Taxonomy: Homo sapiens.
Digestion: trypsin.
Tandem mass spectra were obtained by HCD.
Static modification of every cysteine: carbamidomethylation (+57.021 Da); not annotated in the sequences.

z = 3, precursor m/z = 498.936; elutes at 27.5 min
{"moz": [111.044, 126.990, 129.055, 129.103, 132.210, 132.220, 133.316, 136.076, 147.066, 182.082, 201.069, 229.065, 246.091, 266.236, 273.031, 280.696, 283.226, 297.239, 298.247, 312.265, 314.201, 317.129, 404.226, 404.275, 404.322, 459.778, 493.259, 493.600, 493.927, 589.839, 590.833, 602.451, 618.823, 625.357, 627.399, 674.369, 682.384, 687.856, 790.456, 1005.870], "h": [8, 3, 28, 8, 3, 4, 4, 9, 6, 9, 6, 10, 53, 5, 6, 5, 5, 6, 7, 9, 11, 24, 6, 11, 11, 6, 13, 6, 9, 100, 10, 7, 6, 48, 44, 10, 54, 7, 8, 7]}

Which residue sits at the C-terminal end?
Residue: lysine (K).

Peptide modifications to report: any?
None to report.

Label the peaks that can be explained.
ion	m/z
y5	627.399
y5++	314.201
y6 +Y	790.456
y7++ +K	459.778
y9++ +PY	589.839
y10++ +A	625.357
y11++ +N	682.384
b2 +MN	246.091
b3 +A	317.129
y1-H2O	129.103
b2-NH3	229.065
precursor-NH3+++	493.259
Imm-Y	136.076

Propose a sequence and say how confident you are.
{"MNAPYKYPLNRK": 0.99}